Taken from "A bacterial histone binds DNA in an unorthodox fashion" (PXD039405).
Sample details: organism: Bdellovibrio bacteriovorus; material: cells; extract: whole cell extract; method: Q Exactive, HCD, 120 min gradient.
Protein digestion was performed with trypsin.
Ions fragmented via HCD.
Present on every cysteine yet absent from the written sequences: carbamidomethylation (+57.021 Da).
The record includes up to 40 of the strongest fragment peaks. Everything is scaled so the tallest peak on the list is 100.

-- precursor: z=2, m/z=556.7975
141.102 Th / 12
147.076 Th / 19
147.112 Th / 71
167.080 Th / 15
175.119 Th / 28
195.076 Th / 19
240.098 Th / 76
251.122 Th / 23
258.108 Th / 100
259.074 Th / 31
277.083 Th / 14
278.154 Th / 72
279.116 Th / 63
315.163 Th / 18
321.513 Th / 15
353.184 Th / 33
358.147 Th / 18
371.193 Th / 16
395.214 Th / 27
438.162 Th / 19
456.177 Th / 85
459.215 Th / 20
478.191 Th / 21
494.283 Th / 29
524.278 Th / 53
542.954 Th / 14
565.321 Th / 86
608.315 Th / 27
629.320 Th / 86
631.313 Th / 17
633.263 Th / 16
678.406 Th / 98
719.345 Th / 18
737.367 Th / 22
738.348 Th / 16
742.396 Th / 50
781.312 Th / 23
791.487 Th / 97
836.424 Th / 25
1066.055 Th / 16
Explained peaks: y1 at 175.119 | b2-H2O at 240.098 | b2 at 258.108 | y5 2+ at 315.163 | b3-H2O at 353.184 | b3 at 371.193 | y3-CH4SO at 395.214 | y3 at 459.215 | y4-CH4SO at 494.283 | y5-CH4SO at 565.321 | y5 at 629.320 | y6-CH4SO at 678.406 | y6 at 742.396 | y7-CH4SO at 791.487
Matches:
#1 EQILAVHM(ox)R 99%
Chemical formula: C47H81N15O14S
Backbone bonds with an ion: 5 of 8
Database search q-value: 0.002
Protein match: ATP-dependent zinc metalloprotease FtsH 1 (ftsH1, Q6MLS7)
Residues: 339-347
Protein's organism: Bdellovibrio bacteriovorus
Order not fixed by the main ion series: E1-Q2, A5-V6, H7-M8